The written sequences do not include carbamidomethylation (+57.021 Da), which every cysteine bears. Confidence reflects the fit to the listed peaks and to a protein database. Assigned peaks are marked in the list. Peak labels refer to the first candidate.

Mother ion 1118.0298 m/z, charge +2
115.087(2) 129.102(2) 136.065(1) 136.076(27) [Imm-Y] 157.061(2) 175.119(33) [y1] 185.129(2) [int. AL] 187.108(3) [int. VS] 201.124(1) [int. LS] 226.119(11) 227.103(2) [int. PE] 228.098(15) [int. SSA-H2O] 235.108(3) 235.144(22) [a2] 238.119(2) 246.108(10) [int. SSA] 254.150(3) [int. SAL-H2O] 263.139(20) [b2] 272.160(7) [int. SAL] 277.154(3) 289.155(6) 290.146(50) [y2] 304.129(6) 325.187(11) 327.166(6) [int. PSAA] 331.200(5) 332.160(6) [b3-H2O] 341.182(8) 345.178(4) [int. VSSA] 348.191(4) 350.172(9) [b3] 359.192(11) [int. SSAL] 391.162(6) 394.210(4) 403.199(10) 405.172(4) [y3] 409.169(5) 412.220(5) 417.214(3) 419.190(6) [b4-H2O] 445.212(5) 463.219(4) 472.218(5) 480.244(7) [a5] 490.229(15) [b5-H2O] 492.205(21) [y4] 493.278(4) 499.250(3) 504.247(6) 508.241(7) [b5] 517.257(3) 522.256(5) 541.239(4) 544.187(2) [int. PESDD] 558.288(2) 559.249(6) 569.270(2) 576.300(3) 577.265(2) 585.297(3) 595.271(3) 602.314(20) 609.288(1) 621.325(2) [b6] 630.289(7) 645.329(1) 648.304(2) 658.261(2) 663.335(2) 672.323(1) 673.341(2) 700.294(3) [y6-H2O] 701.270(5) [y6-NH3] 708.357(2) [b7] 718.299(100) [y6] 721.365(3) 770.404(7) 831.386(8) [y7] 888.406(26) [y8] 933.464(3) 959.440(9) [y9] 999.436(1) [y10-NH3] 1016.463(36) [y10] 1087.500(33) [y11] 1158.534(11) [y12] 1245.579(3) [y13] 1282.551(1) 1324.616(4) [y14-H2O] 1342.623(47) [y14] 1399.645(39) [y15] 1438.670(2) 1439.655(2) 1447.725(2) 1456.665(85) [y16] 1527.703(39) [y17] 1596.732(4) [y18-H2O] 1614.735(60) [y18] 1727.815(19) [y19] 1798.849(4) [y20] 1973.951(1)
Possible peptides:
#1 YVSSALSAGGPSAAGAGLPESDDR (confidence 0.99)
Chemical formula: C93H147N27O37
Theoretical neutral mass: 2234.0451 Da
Mass error: -0.0 ppm
Bond coverage: 21 of 23
From protein: non-specific serine/threonine protein kinase (LOC118267370, A0A9R0D1W0)
Location: 107-130
Protein's organism: Spodoptera frugiperda
Precursor neutral mass: 2234.045 Da

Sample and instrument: The study's record names Spodoptera frugiperda and Trichoplusia ni. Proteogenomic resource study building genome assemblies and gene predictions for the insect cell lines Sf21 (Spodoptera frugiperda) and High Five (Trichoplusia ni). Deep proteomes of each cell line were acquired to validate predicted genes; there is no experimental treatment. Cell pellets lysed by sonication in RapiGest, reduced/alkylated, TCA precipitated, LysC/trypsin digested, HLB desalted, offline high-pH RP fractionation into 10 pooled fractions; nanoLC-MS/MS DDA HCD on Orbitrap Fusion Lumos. Sample conditions: strain: Sf21; material: cells; extract: tryptic peptides, high pH reversed-phase prefractionated; method: MaxQuant Andromeda peak list, HCD FTMS. Proteolysis: trypsin. Peaks come from MaxQuant's processed lists, in which most multiply charged fragments are given as 1+.